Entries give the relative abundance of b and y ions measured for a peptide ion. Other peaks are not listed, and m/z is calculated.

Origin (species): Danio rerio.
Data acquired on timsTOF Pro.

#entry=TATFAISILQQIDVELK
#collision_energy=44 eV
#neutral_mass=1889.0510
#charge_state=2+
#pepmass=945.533
260.20 55 "y2", 274.14 51 "b3",
389.24 75 "y3", 421.21 100 "b4",
488.31 35 "y4", 492.25 67 "b5",
603.33 30 "y5", 605.33 30 "b6",
692.36 46 "b7", 716.42 14 "y6",
805.45 48 "b8", 844.48 56 "y7",
918.53 14 "b9", 972.54 52 "y8",
1046.59 18 "b10", 1085.62 29 "y9",
1174.65 11 "b11", 1198.70 11 "y10",
1285.74 43 "y11", 1287.73 52 "b12",
1398.82 11 "y12", 1402.76 11 "b13",
1630.87 11 "b15"

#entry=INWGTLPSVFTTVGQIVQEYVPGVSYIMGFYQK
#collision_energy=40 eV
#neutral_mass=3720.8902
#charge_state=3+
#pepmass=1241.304
275.17 35 "y2", 414.21 46 "b3",
438.23 57 "y3", 471.24 25 "b4",
572.28 39 "b5", 585.30 21 "y4",
642.32 28 "y5", 685.37 100 "b6",
695.35 97 "y12^2", 744.88 31 "y13^2",
773.37 36 "y6", 869.45 32 "b8",
886.45 34 "y7", 890.93 28 "y15^2",
954.96 35 "y16^2", 968.52 16 "b9",
1049.51 24 "y8", 1115.59 23 "b10",
1125.07 23 "y19^2", 1136.54 7 "y9",
1153.58 29 "y20^2", 1203.11 15 "y21^2",
1216.64 19 "b11", 1292.63 8 "y11",
1304.16 31 "y23^2", 1389.69 9 "y12",
1416.75 16 "b13", 1488.76 17 "y13",
1519.27 18 "y27^2"

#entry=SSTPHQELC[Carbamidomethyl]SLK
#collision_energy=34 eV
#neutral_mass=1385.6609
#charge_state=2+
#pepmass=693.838
347.23 100 "y3", 373.17 30 "b4",
507.26 38 "y4", 510.23 25 "b5",
620.34 22 "y5", 638.29 34 "b6",
749.39 33 "y6", 767.33 46 "b7",
877.44 85 "y7", 880.42 25 "b8",
1014.50 41 "y8", 1111.56 31 "y9"

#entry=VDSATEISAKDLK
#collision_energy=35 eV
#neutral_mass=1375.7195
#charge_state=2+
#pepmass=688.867
260.20 54 "y2", 302.13 100 "b3",
375.22 52 "y3", 474.22 45 "b5",
503.32 38 "y4", 574.36 41 "y5",
603.26 42 "b6", 661.39 62 "y6",
774.47 19 "y7", 903.51 32 "y8",
1004.56 19 "y9", 1117.54 20 "b11",
1277.66 28 "y12"

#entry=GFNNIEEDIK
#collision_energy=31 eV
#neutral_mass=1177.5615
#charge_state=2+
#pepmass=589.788
260.20 84 "y2", 319.14 100 "b3",
375.22 58 "y3", 433.18 52 "b4",
504.27 64 "y4", 546.27 12 "b5",
633.31 49 "y5", 746.39 56 "y6",
804.35 27 "b7", 860.44 49 "y7",
974.48 36 "y8"

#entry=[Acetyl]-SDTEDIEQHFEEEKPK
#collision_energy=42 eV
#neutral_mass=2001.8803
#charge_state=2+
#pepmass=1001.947
244.17 100 "y2", 346.12 56 "b3",
372.26 78 "y3", 475.17 72 "b4",
501.30 78 "y4", 590.19 48 "b5",
630.35 52 "y5", 703.28 42 "b6",
759.39 50 "y6", 832.32 46 "b7",
906.46 60 "y7", 1043.52 38 "y8",
1097.44 18 "b9", 1171.57 90 "y9"

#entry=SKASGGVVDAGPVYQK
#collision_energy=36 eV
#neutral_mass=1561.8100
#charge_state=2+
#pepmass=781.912
275.17 28 "y2", 287.17 24 "b3",
374.20 60 "b4", 431.22 10 "b5",
438.23 71 "y3", 488.25 41 "b6",
587.31 78 "b7", 634.36 51 "y5",
686.38 51 "b8", 691.38 38 "y6",
762.41 42 "y7", 801.41 31 "b9",
872.45 9 "b10", 877.44 55 "y8",
929.47 33 "b11", 976.51 100 "y9",
1026.52 21 "b12", 1125.59 19 "b13",
1132.60 13 "y11", 1189.62 19 "y12",
1276.65 33 "y13", 1288.65 20 "b14"

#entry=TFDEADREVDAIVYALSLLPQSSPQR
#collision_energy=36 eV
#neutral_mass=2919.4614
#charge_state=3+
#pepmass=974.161
351.68 11 "y6^2", 364.15 23 "b3",
400.21 100 "y7^2", 400.23 69 "y3",
456.75 56 "y8^2", 487.26 27 "y4",
493.19 23 "b4", 556.81 32 "y10^2",
564.23 38 "b5", 574.29 10 "y5",
613.35 38 "y11^2", 625.27 21 "b11^2",
648.87 53 "y12^2", 681.81 61 "b12^2",
702.35 8 "y6", 730.40 44 "y13^2",
731.35 25 "b13^2", 799.41 59 "y7",
812.88 11 "b14^2", 836.48 45 "y15^2",
848.40 83 "b15^2", 904.94 21 "b16^2",
912.49 19 "y8", 929.51 45 "y17^2",
948.45 55 "b17^2", 964.40 29 "b8",
1005.00 44 "b18^2", 1025.57 50 "y9",
1061.54 36 "b19^2", 1063.47 8 "b9",
1112.61 22 "y10", 1225.69 21 "y11",
1296.73 8 "y12", 1461.69 8 "b13"

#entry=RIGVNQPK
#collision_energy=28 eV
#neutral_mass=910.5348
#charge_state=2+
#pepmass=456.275
244.17 37 "y2", 270.19 8 "b2",
327.21 49 "b3", 372.22 7 "y3",
426.28 57 "b4", 486.27 8 "y4",
540.33 100 "b5", 585.34 6 "y5",
642.36 6 "y6", 668.38 94 "b6",
755.44 2 "y7", 765.44 7 "b7"

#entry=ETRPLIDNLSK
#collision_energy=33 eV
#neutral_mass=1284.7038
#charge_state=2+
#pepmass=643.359
234.14 45 "y2", 347.23 46 "y3",
387.20 39 "b3", 461.27 50 "y4",
576.30 37 "y5", 597.34 58 "b5",
689.38 26 "y6", 710.42 44 "b6",
825.45 36 "b7", 899.52 49 "y8",
939.49 100 "b8", 1052.57 49 "b9",
1139.61 28 "b10"

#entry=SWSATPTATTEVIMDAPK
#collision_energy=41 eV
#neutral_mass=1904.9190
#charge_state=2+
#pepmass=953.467
244.17 41 "y2", 274.12 100 "b2",
315.20 92 "y3", 361.15 71 "b3",
430.23 60 "y4", 432.19 70 "b4",
533.24 51 "b5", 561.27 16 "y5",
630.29 67 "b6", 674.35 92 "y6",
731.34 17 "b7", 773.42 14 "y7",
902.47 89 "y8", 1003.51 40 "y9",
1104.56 35 "y10", 1175.60 56 "y11",
1276.65 44 "y12", 1373.70 35 "y13",
1632.81 14 "y16"

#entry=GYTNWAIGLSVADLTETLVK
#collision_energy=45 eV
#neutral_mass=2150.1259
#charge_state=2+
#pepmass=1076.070
221.09 46 "b2", 246.18 56 "y2",
322.14 69 "b3", 359.27 56 "y3",
436.18 31 "b4", 460.31 46 "y4",
589.36 35 "y5", 622.26 11 "b5",
690.40 42 "y6", 693.30 100 "b6",
803.49 13 "y7", 806.38 99 "b7",
863.40 55 "b8", 918.51 29 "y8",
976.49 25 "b9", 989.55 60 "y9",
1088.62 24 "y10", 1175.65 62 "y11",
1233.63 48 "b12", 1345.76 34 "y13",
1458.84 11 "y14"